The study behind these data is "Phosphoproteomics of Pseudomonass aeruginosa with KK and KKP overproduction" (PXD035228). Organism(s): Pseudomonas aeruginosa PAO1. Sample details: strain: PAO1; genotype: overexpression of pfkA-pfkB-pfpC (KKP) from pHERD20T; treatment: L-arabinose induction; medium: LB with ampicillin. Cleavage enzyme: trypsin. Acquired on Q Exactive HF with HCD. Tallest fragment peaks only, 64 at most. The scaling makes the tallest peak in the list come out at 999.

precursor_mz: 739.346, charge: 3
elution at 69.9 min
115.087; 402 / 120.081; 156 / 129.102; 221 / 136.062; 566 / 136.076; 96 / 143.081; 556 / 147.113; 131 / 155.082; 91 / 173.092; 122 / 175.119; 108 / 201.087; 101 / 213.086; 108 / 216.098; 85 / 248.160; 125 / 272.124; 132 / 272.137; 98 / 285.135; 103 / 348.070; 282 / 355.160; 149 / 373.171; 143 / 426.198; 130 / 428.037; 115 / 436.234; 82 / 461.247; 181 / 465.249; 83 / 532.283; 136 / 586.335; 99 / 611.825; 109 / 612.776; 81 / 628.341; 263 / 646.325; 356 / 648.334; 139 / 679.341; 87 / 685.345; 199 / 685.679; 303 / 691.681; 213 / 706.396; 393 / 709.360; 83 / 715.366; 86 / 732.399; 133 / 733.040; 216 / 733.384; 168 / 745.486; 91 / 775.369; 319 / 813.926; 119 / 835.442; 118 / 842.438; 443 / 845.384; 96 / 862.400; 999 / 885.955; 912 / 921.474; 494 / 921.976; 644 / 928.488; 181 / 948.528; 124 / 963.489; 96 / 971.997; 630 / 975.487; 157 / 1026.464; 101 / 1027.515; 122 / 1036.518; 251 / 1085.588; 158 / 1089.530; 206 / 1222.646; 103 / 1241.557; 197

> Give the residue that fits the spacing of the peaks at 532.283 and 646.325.
Taking the difference yields 114.042, in agreement with asparagine (N), residue mass 114.043.

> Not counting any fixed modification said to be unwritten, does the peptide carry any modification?
The answer is yes: phosphorylation on T4.

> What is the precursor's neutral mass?
Using (m/z − 1.00728) × 3, the mass is 2215.016 Da.

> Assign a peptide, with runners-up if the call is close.
FKNT(ph)IDNLTNISENATNAR [0.99]

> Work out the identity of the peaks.
175.119: y1; 461.247: y4; 532.283: y5; 646.325: y6; 775.369: y7; 862.400: y8; 975.487: y9; 1089.530: y10; 709.360: y13++; 1026.464: b8; 1241.557: b10; 586.335: b5-H3PO4; 928.488: b8-H3PO4; 120.081: imm F
Likely co-fragmented peptide: AAETASGYIQHHLQNLTFGR (3+, m/z 738.71): 143.081: b2; 272.124: b3; 373.171: b4; 835.442: y7; 948.528: y8; 1085.588: y9; 1222.646: y10